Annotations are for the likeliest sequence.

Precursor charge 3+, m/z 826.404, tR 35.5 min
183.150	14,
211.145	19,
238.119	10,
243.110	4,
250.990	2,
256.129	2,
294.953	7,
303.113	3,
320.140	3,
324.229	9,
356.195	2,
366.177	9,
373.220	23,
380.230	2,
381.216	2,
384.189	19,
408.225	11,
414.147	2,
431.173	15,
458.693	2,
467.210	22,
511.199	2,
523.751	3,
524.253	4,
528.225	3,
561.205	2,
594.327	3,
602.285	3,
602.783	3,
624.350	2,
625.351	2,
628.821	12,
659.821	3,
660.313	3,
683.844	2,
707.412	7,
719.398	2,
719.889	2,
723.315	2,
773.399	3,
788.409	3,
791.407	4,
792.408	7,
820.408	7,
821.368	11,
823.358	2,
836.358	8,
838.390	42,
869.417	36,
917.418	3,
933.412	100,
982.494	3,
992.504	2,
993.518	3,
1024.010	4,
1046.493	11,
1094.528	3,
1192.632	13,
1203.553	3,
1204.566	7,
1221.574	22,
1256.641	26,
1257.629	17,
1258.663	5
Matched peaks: {"183.15": "int PL-CO", "211.15": "int PL", "238.12": "int PGT-H2O", "243.11": "int NQ", "256.13": "int PGT", "303.11": "b3", "324.23": "int PLL", "356.20": "y3-NH3", "373.22": "y3", "384.19": "int PGTQ", "408.23": "int PPGGV", "414.15": "b4-NH3", "431.17": "b4", "458.69": "y8-NH3++", "467.21": "y8++", "511.20": "b5-NH3", "523.75": "y9++", "524.25": "y9++ M+1", "528.23": "b5", "594.33": "int PGTQPL", "628.82": "y11++", "683.84": "y12-H2O++", "788.41": "y15-CH4SO++", "820.41": "y15++", "821.37": "b9-NH3", "836.36": "y7", "838.39": "b9", "869.42": "y8-CH4SO", "933.41": "y8", "982.49": "y9-CH4SO", "1024.01": "y20++", "1046.49": "y9", "1192.63": "y11-CH4SO", "1203.55": "b13-H2O", "1221.57": "b13", "1256.64": "y11"}
Interpretation: MGNQPPGGVPGTQPLLPNSM[+15.9949]DPTR
Assignment confidence: highly likely, 90%
Competing matches: none
Calculated monoisotopic mass: 2476.1839 Da
Matched intensity: 81%
Backbone bonds with an ion: 9 of 23
Protein match: Single-stranded DNA-binding protein 3 (SSBP3, Q9BWW4)
Position in protein: 166-189
Observed mass: 2476.190 Da
Residues the ladder does not order: M1-N3, P6-V9, P10-Q13, P14-L15, N18-D21, P22-R24

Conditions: Species sampled: Homo sapiens. Protein cleavage by trypsin. The technique used to fragment the peptides was HCD.